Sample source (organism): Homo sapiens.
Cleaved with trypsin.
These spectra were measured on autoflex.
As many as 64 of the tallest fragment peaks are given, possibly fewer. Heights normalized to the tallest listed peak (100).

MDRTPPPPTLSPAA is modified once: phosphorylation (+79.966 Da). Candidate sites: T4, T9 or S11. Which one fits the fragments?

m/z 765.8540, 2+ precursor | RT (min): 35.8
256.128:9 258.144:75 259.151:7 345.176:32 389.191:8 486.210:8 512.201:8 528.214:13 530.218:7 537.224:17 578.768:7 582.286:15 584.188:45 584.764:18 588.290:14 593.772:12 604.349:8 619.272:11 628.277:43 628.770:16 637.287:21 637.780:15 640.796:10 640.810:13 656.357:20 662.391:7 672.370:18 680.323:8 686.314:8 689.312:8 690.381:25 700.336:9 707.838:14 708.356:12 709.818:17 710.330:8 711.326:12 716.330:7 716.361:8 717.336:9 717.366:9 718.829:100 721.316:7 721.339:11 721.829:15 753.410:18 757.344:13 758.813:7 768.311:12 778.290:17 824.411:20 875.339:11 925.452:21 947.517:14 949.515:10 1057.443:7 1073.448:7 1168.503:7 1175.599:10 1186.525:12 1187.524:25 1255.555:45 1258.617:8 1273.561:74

Assigned site T4: MDRT[Phospho]PPPPTLSPAA. For b4 at 584.188, y7 at 656.357 and y8 at 753.410, T4 gives a match and placement on T9 gives none. On the basis of y4 at 345.176, b4 at 584.188 and y7 at 656.357, the site that fits is T4, not S11.

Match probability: 0.99
Labelled peaks: internal SPA 256.13, y3 258.14, y4 345.18, b7-H3PO4++ 389.19, b4-H3PO4 486.21, b9-H2O++ 528.21, b9++ 537.22, b4 584.19, b10-H2O++ 584.76, b11-H3PO4++ 588.29, b10++ 593.77, b11-H2O++ 628.28, b11-NH3++ 628.77, b11++ 637.29, y7 656.36, b6-H3PO4 680.32, y13++ 700.34, b13++ 721.34, y8 753.41, prec-NH3++ 757.34, b6 778.29, b7 875.34, y10 947.52, b9 1073.45, b10-H2O 1168.50, b11-H3PO4 1175.60, b10 1186.53, b11-H2O 1255.56, b11 1273.56